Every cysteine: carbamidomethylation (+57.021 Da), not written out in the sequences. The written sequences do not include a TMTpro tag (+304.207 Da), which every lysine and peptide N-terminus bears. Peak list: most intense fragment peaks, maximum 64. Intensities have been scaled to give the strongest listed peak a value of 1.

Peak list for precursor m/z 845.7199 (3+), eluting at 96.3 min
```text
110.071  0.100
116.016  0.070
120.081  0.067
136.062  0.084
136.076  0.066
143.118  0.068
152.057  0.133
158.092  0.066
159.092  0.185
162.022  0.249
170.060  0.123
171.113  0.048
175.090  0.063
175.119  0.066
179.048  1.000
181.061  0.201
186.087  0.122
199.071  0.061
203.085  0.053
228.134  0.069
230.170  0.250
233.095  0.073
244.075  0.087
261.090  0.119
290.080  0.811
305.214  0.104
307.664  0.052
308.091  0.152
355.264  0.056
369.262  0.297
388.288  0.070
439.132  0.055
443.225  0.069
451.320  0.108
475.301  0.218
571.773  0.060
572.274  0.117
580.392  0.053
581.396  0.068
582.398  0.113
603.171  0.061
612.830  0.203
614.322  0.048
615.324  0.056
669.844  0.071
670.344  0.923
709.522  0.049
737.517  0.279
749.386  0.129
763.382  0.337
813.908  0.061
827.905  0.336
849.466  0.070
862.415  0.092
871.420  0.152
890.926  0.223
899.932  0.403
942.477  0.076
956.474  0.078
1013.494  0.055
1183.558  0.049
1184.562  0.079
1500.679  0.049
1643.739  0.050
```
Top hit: KPDCDDWESGLNAMEC (confident)
PTMs: only the fixed ones; Elemental formula: C93[13C]14H165N23[15N]4O37S3; Calculated mass: 2534.1373 Da; Matched intensity: 69%; Protein: Ferritin heavy chain (FTH1, P02794); Termini: one end was not made by the enzyme; Order taken from the database: P2-D3, C4-D5
Peak identities: {"y(1)": 179.048, "b(6) 2+": 670.344, "y(2)-H2O": 290.080, "b(10) 2+": 899.932, "b(7) 2+": 763.382, "b(8) 2+": 827.905, "b(1) 2+": 369.262, "b(1)": 737.517, "b(10)-H2O 2+": 890.926, "b(3) 2+": 475.301, "b(5) 2+": 612.830, "imm W": 159.092, "y(2)": 308.091, "b(9) 2+": 871.420, "int(NA)": 186.087, "int(ME)": 261.090, "whole tag": 305.214, "b(9)-H2O 2+": 862.415, "b(11) 2+": 956.474, "int(ME-CO)": 233.095, "int(LN)": 228.134, "int(GL-CO)": 143.118, "int(NA-CO)": 158.092, "int(AM-CO)": 175.090, "int(PDCDD)": 603.171, "y(3)": 439.132, "b(12) 2+": 1013.494, "int(AM)": 203.085, "a(1)": 709.522, "int(GL)": 171.113}

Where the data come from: In terms of species, the sample is from Homo sapiens. The digesting enzyme was trypsin. Recorded with HCD fragmentation (instrument: Orbitrap Exploris 480).